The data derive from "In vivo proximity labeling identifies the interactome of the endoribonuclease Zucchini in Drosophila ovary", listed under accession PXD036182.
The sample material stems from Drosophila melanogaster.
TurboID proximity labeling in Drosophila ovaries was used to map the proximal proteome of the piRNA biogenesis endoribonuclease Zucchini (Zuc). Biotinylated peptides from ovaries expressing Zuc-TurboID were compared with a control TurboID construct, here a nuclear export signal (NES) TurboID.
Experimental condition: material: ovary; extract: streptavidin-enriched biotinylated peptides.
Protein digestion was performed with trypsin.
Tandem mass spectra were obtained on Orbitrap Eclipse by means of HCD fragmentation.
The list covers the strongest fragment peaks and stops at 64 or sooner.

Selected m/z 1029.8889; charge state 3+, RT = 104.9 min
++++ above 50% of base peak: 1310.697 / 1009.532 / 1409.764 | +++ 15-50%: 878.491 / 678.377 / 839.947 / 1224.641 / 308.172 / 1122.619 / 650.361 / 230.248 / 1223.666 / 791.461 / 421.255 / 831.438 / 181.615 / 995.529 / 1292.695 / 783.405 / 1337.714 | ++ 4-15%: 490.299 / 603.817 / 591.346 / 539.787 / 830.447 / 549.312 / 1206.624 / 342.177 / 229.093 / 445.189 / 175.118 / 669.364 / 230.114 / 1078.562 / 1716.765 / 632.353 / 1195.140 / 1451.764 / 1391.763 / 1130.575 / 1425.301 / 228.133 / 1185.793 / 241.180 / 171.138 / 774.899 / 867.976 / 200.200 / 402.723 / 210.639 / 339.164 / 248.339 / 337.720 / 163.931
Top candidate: [Carbamidomethyl]-LHIQTPTFTQINNLVSTIMSLSTTTLR
Confidence: low, 60%
Close rivals: LH[Carbamidomethyl]IQTPTFTQINNLVSTIMSLSTTTLR - very low, 15%; none of these - very low, 25%
Positional isomers that this scan does not fully resolve.
Measured neutral mass: 3086.645 Da
Labelled peaks (top candidate):
175.118,y1
228.133,int. IN
229.093,int. NN
230.114,int. QT
308.172,b2
342.177,int. INN
421.255,b3
490.299,y4
539.787,b9-H2O^2+
549.312,b4
591.346,y5
603.817,b10-H2O^2+
632.353,b5-H2O
650.361,b5
669.364,b11^2+
678.377,y6
774.899,b13-NH3^2+
783.405,b13^2+
791.461,y7
830.447,b7-H2O
831.438,b7-NH3
839.947,b14^2+
878.491,y8
995.529,b8
1009.532,y9
1078.562,b9-H2O
1122.619,y10
1206.624,b10-H2O
1223.666,y11
1224.641,b10
1292.695,y12-H2O
1310.697,y12
1337.714,b11
1391.763,y13-H2O
1409.764,y13
1451.764,b12